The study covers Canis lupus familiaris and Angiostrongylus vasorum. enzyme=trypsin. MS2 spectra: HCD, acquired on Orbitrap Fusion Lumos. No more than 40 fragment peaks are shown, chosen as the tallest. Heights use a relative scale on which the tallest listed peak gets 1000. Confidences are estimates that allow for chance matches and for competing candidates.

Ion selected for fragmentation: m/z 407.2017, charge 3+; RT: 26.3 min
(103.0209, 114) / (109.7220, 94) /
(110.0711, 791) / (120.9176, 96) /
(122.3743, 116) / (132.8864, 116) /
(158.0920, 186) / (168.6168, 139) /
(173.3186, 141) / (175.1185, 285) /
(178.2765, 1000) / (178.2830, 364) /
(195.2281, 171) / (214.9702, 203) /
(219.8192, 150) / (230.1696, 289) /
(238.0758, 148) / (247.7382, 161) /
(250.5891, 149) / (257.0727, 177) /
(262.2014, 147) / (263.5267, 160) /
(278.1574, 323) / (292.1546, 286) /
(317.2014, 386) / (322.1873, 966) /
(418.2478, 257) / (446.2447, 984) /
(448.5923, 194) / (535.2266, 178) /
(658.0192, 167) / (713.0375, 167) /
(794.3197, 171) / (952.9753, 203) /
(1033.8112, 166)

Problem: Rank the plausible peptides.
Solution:
* [TMT6plex]-SEHAEDFR (95%)

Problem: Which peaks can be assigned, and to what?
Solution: imm H = 110.0711, y1-NH3 = 158.0920, y1 = 175.1185, cleaved tag = 230.1696, b3²⁺ = 292.1546, b1 = 317.2014, y2 = 322.1873, a2 = 418.2478, b2 = 446.2447